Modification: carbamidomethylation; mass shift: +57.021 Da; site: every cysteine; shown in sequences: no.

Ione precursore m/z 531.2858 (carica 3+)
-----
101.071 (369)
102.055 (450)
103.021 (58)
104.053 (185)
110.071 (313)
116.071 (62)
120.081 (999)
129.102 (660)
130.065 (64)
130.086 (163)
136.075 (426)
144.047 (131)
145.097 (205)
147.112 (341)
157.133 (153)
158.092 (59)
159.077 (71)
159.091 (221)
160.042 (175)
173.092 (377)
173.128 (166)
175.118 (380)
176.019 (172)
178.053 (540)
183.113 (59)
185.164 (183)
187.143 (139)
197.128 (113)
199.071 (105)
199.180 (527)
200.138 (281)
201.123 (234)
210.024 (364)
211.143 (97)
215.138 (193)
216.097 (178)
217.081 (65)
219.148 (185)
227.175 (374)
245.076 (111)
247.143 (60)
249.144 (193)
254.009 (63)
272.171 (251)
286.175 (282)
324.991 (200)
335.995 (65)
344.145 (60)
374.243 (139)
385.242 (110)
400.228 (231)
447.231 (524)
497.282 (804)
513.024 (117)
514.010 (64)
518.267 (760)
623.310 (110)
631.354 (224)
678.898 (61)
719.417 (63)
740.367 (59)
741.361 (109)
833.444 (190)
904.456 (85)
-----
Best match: ILFVSQGSEIASQGR (prob. 99%)
Mods: none | Theoretical neutral mass: 1590.8366 Da | Precursor mass error: -0.6 ppm | Cleavages seen: 6 of 14 | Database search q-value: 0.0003 | Neutral mass: 1590.836 Da
Identified fragments: F immonium (120.081), y5 (518.267), a2 (199.180), y4 (447.231), E immonium (102.055), y1 (175.118), b2 (227.175), Q immonium (101.071), y6 (631.354), b3 (374.243), y1-NH3 (158.092)

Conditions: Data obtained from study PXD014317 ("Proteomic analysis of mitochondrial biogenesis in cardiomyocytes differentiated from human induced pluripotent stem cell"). The study's record names Homo sapiens and Mus musculus. Recorded for this sample: material: iPSC-derived cardiomyocytes; time: day 13 of differentiation; extract: mitochondria-enriched protein extract. Digestion protease: trypsin. The spectra were recorded on Q Exactive.